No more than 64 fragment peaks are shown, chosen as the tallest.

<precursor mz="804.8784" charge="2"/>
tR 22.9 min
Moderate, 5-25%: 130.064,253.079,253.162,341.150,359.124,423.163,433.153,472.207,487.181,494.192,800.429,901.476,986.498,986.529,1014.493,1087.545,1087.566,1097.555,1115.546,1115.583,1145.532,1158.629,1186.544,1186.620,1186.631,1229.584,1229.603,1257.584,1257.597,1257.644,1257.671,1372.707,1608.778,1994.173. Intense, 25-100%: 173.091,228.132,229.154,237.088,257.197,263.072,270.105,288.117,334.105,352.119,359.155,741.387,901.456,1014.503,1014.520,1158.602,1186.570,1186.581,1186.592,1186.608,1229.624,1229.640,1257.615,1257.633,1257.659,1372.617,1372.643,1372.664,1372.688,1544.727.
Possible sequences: {"LNEDLRSWTAADM(ox)A": "firm, 99%"}
Modified residues: oxidation on M13
Formula: C67H105N19O25S
Mass error: +10.7 ppm
Matched intensity: 38%
Backbone bonds with an ion: 8 of 13
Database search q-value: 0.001
Residues the ladder does not order: L1-N2, E3-D4, L5-R6, S7-W8, M13-A14
Interpreted peaks: 173.091 y_2-CH4SO, 228.132 b_2, 237.088 y_2, 288.117 y_3-CH4SO, 334.105 y_3-H2O, 352.119 y_3, 359.124 int(NED), 359.155 y_4-CH4SO, 423.163 y_4, 472.207 b_4, 494.192 y_5, 741.387 b_6, 986.498 a_8, 1014.503 b_8, 1087.545 a_9, 1097.555 b_9-H2O, 1115.546 b_9, 1158.602 a_10, 1186.581 b_10, 1229.624 a_11, 1257.615 b_11, 1372.643 b_12

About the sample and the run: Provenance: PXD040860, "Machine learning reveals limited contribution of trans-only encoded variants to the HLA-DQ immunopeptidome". Species sampled: Homo sapiens. The samples were not digested with a protease. The peptides were measured on TripleTOF 5600.